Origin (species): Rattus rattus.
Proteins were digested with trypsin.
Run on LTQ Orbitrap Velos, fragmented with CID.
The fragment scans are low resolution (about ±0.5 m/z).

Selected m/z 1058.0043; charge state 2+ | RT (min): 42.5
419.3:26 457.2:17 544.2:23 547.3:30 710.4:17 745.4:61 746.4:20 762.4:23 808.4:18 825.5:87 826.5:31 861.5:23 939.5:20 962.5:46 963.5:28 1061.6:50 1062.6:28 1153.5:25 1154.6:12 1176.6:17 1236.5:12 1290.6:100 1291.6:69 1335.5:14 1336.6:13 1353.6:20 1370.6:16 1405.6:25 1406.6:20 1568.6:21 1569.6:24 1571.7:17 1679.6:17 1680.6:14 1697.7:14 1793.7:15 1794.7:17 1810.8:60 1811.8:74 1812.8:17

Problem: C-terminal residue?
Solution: Arginine, R.

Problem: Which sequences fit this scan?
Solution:
- [+304.2054]-NQYDNDVTVW[+31.9898]SPQGR (confidence 90%)

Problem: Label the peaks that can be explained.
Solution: y4 = 457.2; y5 +S = 544.2; y6 +W[+31.9898] = 762.4; y7 +V = 861.5; y8 +T = 962.5; y9 +V = 1061.6; y10 +D = 1176.6; y11 +N = 1290.6; y12 +D = 1405.6; y13 +Y = 1568.6; b1 +[+304.2054]-N = 419.3; b2 +Q = 547.3; b3 +Y = 710.4; b4 +D = 825.5; b5 +N = 939.5; b7 +DV = 1153.5; b9 +TV = 1353.6; b10 +W[+31.9898] = 1571.7; y6-NH3 = 745.4; y14-NH3 = 1679.6; b4-NH3 = 808.4; b8-H2O = 1236.5; y6-NH3 iso1 = 746.4; b4 iso1 = 826.5; y8 iso1 = 963.5; y9 iso1 = 1062.6; b7 iso1 = 1154.6; y11 iso1 = 1291.6; y12 iso1 = 1406.6; y13 iso1 = 1569.6; y14-NH3 iso1 = 1680.6

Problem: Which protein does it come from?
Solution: Proteasome subunit alpha type-1 (Psma1, P18420, Rattus norvegicus), residues 4 to 18.

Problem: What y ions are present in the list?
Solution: y4, y5, y6, y7, y8, y9, y10, y11, y12 and y13.